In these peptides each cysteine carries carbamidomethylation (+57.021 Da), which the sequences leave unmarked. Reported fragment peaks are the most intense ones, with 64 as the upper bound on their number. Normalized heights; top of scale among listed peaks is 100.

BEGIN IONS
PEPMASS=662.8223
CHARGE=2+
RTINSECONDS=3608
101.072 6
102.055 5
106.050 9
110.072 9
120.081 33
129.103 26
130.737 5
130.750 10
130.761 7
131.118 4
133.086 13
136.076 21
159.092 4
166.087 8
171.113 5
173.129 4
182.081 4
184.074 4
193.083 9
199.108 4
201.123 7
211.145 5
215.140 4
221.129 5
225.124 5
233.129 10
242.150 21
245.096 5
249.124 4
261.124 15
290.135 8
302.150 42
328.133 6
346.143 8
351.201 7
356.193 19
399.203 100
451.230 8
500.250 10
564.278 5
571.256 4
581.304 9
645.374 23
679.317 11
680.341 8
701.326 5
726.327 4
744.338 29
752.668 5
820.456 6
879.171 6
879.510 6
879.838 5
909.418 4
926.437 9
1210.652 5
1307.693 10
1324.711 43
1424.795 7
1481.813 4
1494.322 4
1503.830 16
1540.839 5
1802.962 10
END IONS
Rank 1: LQNPQPM(+15.99)TPPW (prob. 0.99)
Modifications: oxidation on M7; Formula: C60H89N15O17S; Calculated monoisotopic mass: 1323.6282 Da; Bonds covered: 6 of 10; Protein match: PAT complex subunit Asterix (WDR83OS, Q9Y284); Taxon: Homo sapiens; Precursor neutral mass: 1323.630 Da; Residues the ladder does not order: L1-Q2, P4-Q5, P6-M7, P10-W11
Annotated peaks: 302.150 (y2 +PW); 399.203 (y3 +P); 500.250 (y4 +T); 744.338 (y6 +PM(+15.99)); 242.150 (b2 +LQ); 356.193 (b3 +N); 581.304 (b5 +PQ); 926.437 (b8 +PM(+15.99)T); 680.341 (y6-CH4SO); 726.327 (y6-H2O); 225.124 (b2-NH3); 564.278 (b5-NH3); 909.418 (b8-NH3); 328.133 (internal PM(+15.99)T-H2O); 346.143 (internal PM(+15.99)T); 571.256 (internal PQPM(+15.99)T); 101.072 (Imm-Q); 159.092 (Imm-W)

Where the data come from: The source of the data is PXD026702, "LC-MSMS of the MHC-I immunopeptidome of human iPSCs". The sample was taken from Homo sapiens. Digestion protocol: none (no protease). The peptides were measured on Q Exactive HF.